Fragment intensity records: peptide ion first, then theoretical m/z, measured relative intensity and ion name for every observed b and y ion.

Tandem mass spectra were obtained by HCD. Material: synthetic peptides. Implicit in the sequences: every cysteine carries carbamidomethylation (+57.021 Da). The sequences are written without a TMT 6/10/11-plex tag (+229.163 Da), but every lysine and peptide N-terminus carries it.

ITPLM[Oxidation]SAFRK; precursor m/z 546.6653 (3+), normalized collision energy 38
266.6920 / 0.044 y2++
340.2263 / 0.044 y3++
343.2543 / 0.622 b1+
375.7448 / 0.422 y4++
376.2757 / 0.622 y1+
419.2608 / 0.289 y5++
444.3019 / 1.000 b2+
492.7785 / 0.022 y6++
597.8469 / 0.244 y8++
648.3708 / 0.267 y9++
654.4388 / 0.645 b4+
801.4742 / 0.044 b5+
837.5144 / 0.089 y5+

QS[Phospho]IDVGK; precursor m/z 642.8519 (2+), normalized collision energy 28
358.2288 / 0.550 b1+
376.2757 / 0.160 y1+
433.2972 / 0.520 y2+
525.2272 / 0.230 b2+
532.3656 / 1.000 y3+
638.3112 / 0.060 b3+
647.3926 / 0.640 y4+
753.3381 / 0.330 b4+
760.4766 / 0.550 y5+
852.4066 / 0.140 b5+
927.4750 / 0.060 y6+

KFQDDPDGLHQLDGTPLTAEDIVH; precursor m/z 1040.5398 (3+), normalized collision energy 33
156.0768 / 1.000 y1+
255.1452 / 0.340 y2+
368.2292 / 0.050 y3+
483.2562 / 0.070 y4+
489.2946 / 0.090 b4++
546.8081 / 0.470 b5++
587.4281 / 0.110 b1+
612.2988 / 0.040 y5+
652.8480 / 0.180 b7++
681.3587 / 0.100 b8++
683.3359 / 0.040 y6+
737.9008 / 0.210 b9++
784.3835 / 0.070 y7+
806.4302 / 0.310 b10++
823.4127 / 0.070 y15++
870.4595 / 0.280 b11++
897.4677 / 0.030 y8+
908.4654 / 0.030 y17++
927.0015 / 0.100 b12++
977.5820 / 0.210 b4+
984.5150 / 0.270 b13++
994.5204 / 0.150 y9+
1013.0257 / 0.060 b14++
1014.5052 / 0.100 y19++
1063.5496 / 0.170 b15++
1092.6090 / 0.610 b5+
1152.5895 / 0.090 y11+
1168.6179 / 0.080 b17++
1267.6165 / 0.050 y12+
1304.6887 / 0.190 b7+
1319.1816 / 0.040 b20++
1376.6952 / 0.160 b21++
1433.2372 / 0.040 b22++
1474.7942 / 0.070 b9+

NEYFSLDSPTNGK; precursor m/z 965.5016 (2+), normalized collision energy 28
344.2131 / 0.130 b1+
376.2757 / 0.100 y1+
433.2972 / 0.110 y2+
473.2557 / 0.280 b2+
474.2534 / 0.040 y7++
547.3401 / 0.060 y3+
636.3190 / 0.260 b3+
745.4406 / 0.290 y5+
783.3875 / 0.230 b4+
832.4726 / 1.000 y6+
870.4195 / 0.120 b5+
947.4995 / 0.260 y7+
983.5035 / 0.170 b6+
1060.5836 / 0.100 y8+
1098.5305 / 0.830 b7+
1147.6156 / 0.210 y9+
1185.5625 / 0.180 b8+
1294.6841 / 0.160 y10+
1457.7474 / 0.140 y11+

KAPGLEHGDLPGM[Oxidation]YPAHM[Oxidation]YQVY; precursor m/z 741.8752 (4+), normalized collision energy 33
182.0812 / 0.330 y1+
281.1496 / 0.130 y2+
294.2177 / 0.020 b1++
329.7362 / 0.030 b2++
397.9132 / 0.070 b7+++
416.9203 / 0.040 b8+++
455.2627 / 1.000 b9+++
463.3154 / 0.040 b5++
492.9573 / 0.330 b10+++
525.3083 / 0.080 b11+++
527.8367 / 0.220 b6++
544.3154 / 0.210 b12+++
587.4281 / 0.040 b1+
593.3272 / 0.130 b13+++
596.3661 / 0.160 b7++
624.8769 / 0.050 b8++
647.6816 / 0.040 b14+++
658.4652 / 0.030 b2+
682.3903 / 0.870 b9++
703.7116 / 0.020 b16+++
738.9324 / 0.540 b10++
749.3979 / 0.090 b17+++
798.4097 / 0.080 b18+++
815.9695 / 0.030 b12++
852.7642 / 0.070 b19+++
889.4872 / 0.050 b13++
895.4504 / 0.080 b20+++
971.0189 / 0.030 b14++
1024.4557 / 0.020 y8+
1054.6661 / 0.030 b6+
1055.0638 / 0.020 b16++